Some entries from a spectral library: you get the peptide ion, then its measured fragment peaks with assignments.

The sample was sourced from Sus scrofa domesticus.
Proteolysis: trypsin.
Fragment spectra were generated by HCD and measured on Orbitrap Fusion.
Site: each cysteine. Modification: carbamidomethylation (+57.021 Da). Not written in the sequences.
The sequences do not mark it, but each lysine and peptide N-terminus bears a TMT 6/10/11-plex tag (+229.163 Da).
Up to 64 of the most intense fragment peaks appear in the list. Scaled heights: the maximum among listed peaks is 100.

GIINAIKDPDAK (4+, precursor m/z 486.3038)
110.071 3
120.081 5
136.076 5
157.133 4
158.092 4 (int. NA-CO)
173.491 16
176.159 3
185.092 9 (int. DP-CO)
186.087 3 (int. NA)
188.159 5
213.087 8 (int. DP)
229.167 3
230.170 85 (cleaved tag)
248.181 6
254.150 4
259.196 3 (a1)
287.191 29 (b1)
313.244 4
328.114 3 (int. DPD)
330.200 7 (y4^2+)
330.269 4
372.280 38 (a2)
376.275 40 (y1)
383.755 6
386.260 15
399.273 3
400.275 100 (b2)
447.312 67 (y2)
467.792 3
473.292 45 (int. KD)
473.328 4
503.310 3
513.359 51 (b3)
515.303 4
523.343 4
542.386 3 (int. AIK)
544.329 4 (y3-H2O)
546.827 3
557.337 6 (y6-H2O^2+)
562.339 30 (y3)
566.342 35 (y6^2+)
570.344 5 (int. KDP)
572.324 3
584.894 5 (b7^2+)
586.376 14 (int. IKD)
599.408 6 (a4)
622.883 8 (y7^2+)
626.399 3
627.402 72 (b4)
633.894 3 (b8-NH3^2+)
634.396 3 (b8-NH3^2+ isotope)
641.380 4 (y4-H2O)
642.406 14 (b8^2+)
644.346 3
657.412 7 (int. AIKD)
658.405 7 (y8^2+)
659.392 52 (y4)
670.444 11 (a5)
685.371 12 (int. KDPD)
698.439 31 (b5)
771.454 5
774.418 7 (y5)
811.523 3 (b6)
974.548 6
Match confidence: 0.99

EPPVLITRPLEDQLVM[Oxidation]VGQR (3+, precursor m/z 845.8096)
173.492 35
175.118 11 (y1)
176.159 2
229.186 2
230.170 25 (cleaved tag)
286.151 5 (y2-NH3)
287.158 2
294.181 2 (int. PPV)
315.259 3
326.144 3
331.217 20 (a1)
343.172 4 (y3-NH3)
343.253 6
359.212 35 (b1)
378.464 2
407.264 4 (int. PPVL)
430.286 3
456.266 4 (b2)
459.264 3 (y4)
520.349 2 (int. PPVLI)
525.277 2
568.354 3 (b8^2+)
616.350 8
652.385 7 (b4)
680.883 2
687.388 4
728.439 3
737.939 3 (b11^2+)
765.469 7 (b5)
772.425 4
777.942 4
779.916 2
795.457 11 (b12^2+)
810.463 3
811.125 2
814.450 7
814.952 100
815.042 3
818.420 2
818.806 2
820.461 2
824.476 43 (precursor-CH4SO^3+)
824.810 78 (precursor-CH4SO^3+ isotope)
839.438 5
840.801 3
841.467 6
859.480 3 (b13^2+)
859.986 4 (b13^2+ isotope)
882.513 12 (y8-CH4SO)
916.027 7 (b14^2+)
946.512 3 (y8)
951.564 7
966.060 3
1007.087 2
1008.582 4
1013.554 8
1048.602 3
1057.108 25 (y19-CH4SO^2+)
1089.110 6 (y19^2+)
1157.645 6
1199.628 2
1231.696 4
1286.641 5 (y11-NH3)
1336.722 3 (y12-CH4SO)
Match confidence: 0.99

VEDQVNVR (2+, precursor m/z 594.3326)
102.055 5 (imm. E)
110.071 33
136.076 7
155.081 5
156.123 4
158.092 8 (y1-NH3)
172.131 10
173.150 4
173.490 34
173.499 12
175.119 24 (y1)
183.150 3
188.159 4
220.314 4
221.155 3
230.170 62 (cleaved tag)
239.095 6
248.180 100
248.196 4
257.160 4 (y2-NH3)
278.176 7
285.009 7
285.677 4
290.673 5
299.061 5
301.244 5 (a1)
329.238 4 (b1)
331.218 4
338.946 3
355.070 9
357.065 4
376.276 17
383.212 5
392.224 4
415.259 4
415.289 4
443.282 7
453.931 4
470.273 4 (y4-NH3)
472.306 3
476.417 3
489.120 4
505.304 4
513.518 3
539.341 5
550.631 4
559.829 4
564.907 6
573.308 17 (b3)
610.377 4
615.356 12 (y5)
689.134 4
697.372 5
701.364 12 (b4)
713.858 4
730.385 5 (y6)
808.404 4
825.430 6
914.481 7 (b6)
1012.510 4
1029.540 6
1030.532 13
1032.546 14
1164.600 5
Match confidence: 0.99